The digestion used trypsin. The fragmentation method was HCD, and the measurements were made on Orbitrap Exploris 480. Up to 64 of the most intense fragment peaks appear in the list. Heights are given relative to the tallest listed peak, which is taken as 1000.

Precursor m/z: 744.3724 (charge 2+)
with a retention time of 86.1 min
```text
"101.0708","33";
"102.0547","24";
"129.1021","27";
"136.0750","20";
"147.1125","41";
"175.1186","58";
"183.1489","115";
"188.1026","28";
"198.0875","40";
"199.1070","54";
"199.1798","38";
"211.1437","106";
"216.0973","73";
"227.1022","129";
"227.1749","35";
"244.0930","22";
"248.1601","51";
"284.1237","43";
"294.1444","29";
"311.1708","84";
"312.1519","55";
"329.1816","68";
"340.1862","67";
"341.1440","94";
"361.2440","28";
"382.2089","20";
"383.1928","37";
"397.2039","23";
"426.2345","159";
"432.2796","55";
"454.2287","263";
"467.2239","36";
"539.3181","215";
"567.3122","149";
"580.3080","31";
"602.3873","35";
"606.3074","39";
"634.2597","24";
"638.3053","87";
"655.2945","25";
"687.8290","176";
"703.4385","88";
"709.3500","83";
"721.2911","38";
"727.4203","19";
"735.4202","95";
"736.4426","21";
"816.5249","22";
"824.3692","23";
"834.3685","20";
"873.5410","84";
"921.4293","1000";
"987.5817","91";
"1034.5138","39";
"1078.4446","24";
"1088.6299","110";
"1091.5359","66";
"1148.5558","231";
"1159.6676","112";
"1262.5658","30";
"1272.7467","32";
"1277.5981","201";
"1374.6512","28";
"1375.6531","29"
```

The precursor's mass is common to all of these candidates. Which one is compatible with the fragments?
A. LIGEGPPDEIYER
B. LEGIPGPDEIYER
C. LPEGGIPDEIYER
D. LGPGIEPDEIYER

It's C: LPEGGIPDEIYER.

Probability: 0.99
Peak annotations: 102.0547 -> imm E; 136.0750 -> imm Y; 175.1186 -> y1; 183.1489 -> a2; 199.1070 -> int(PE-CO); 211.1437 -> b2; 227.1022 -> int(PE); 244.0930 -> int(EGG); 284.1237 -> int(PEG); 340.1862 -> b3; 341.1440 -> int(PEGG); 383.1928 -> int(GIPD); 397.2039 -> b4; 426.2345 -> a5; 454.2287 -> b5; 467.2239 -> y3; 539.3181 -> a6; 567.3122 -> b6; 580.3080 -> y4; 687.8290 -> y12(2+); 709.3500 -> y5; 824.3692 -> y6; 921.4293 -> y7; 1034.5138 -> y8; 1091.5359 -> y9; 1148.5558 -> y10; 1277.5981 -> y11; 1374.6512 -> y12; 1375.6531 -> y12 iso1
Probable co-eluting peptide: QSIATNGITGIALTK, 2+, precursor 744.42. Ions: 147.1125 -> y1; 216.0973 -> b2; 248.1601 -> y2; 329.1816 -> b3; 361.2440 -> y3; 432.2796 -> y4; 602.3873 -> y6; 703.4385 -> y7; 873.5410 -> y9; 987.5817 -> y10; 1088.6299 -> y11; 1159.6676 -> y12; 1272.7467 -> y13